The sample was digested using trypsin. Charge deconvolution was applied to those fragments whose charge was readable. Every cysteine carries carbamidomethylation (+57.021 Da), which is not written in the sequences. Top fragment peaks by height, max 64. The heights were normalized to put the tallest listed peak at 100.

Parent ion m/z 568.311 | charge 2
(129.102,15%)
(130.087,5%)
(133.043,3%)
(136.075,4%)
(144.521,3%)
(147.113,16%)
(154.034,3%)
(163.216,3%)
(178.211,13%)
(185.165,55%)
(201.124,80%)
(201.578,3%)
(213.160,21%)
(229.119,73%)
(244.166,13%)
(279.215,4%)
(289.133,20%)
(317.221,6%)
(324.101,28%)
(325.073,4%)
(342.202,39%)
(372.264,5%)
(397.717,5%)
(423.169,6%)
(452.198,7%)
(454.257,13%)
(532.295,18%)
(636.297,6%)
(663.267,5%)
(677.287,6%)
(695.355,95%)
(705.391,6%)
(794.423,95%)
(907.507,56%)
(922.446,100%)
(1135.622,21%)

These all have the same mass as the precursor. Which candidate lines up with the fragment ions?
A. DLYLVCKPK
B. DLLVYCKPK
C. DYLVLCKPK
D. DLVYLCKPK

DLLVYCKPK, listed as B.

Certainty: 0.99
Interpreted peaks:
695.355: y5+
794.423: y6+
201.124: a2+
229.119: b2+
907.507: y7+
185.165: int(LV-CO)
342.202: b3+
324.101: int(YC)
213.160: int(LV)
1135.622: p+
289.133: int(CK)
532.295: y4+
147.113: y1+
129.102: y1-H2O+
244.166: y2+
454.257: y7++
452.198: int(YCK)
423.169: int(VYC)
372.264: y3+
130.087: y1-NH3+
397.717: y6++
136.075: Y immonium
133.043: C(cam) immonium